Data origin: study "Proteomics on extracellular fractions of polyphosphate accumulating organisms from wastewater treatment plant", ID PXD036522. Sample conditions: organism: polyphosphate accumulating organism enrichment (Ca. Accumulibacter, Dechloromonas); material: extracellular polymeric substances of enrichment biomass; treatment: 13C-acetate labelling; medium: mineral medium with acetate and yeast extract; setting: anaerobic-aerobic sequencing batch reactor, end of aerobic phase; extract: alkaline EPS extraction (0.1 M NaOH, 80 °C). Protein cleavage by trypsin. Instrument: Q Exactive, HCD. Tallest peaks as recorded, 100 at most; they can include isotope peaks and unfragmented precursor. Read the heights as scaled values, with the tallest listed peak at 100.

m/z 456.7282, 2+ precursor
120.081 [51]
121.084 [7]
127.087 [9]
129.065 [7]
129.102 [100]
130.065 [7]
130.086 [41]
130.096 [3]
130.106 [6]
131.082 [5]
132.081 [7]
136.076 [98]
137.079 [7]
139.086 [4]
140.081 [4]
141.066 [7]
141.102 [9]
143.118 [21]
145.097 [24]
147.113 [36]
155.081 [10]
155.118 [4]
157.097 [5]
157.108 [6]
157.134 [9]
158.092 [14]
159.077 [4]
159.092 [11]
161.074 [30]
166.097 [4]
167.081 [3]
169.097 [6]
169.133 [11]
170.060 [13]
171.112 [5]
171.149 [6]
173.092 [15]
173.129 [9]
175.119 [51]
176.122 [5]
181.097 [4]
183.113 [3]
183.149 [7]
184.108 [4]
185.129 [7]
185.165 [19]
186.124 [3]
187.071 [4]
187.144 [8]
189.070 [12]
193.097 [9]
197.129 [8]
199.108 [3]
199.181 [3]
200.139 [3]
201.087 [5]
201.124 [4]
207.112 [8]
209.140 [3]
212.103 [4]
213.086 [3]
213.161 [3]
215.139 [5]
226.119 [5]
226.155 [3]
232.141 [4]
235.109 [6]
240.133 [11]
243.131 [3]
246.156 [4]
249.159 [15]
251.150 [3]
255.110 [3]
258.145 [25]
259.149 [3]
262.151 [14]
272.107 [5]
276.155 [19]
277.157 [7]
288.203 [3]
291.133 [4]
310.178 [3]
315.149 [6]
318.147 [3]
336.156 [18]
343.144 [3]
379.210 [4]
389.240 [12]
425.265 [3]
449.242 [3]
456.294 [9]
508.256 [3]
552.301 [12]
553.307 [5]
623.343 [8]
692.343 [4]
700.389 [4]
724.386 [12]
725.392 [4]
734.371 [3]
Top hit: GMTAYIEK
Posterior probability: 99%
Modified residues: none
Elemental formula: C40H65N9O13S
Theoretical neutral mass: 911.4423 Da
Intensity explained: 43%
Backbone bonds with an ion: 6 of 7
Stretches of unproven order: G1-M2
Peak labels: 129.102 (y1-H2O) | 136.076 (immonium Y) | 130.086 (y1-NH3) | 147.113 (y1) | 161.074 (a2) | 258.145 (y2-H2O) | 276.155 (y2) | 336.156 (internal TAY) | 724.386 (y6) | 189.070 (b2) | 552.301 (y4) | 389.240 (y3) | 623.343 (y5) | 137.079 (immonium Y isotope) | 277.157 (y2 isotope) | 553.307 (y4 isotope) | 272.107 (b3-H2O) | 725.392 (y6 isotope) | 449.242 (internal TAYI) | 343.144 (b4-H2O) | 259.149 (y2-H2O isotope) | 318.147 (internal TAY-H2O)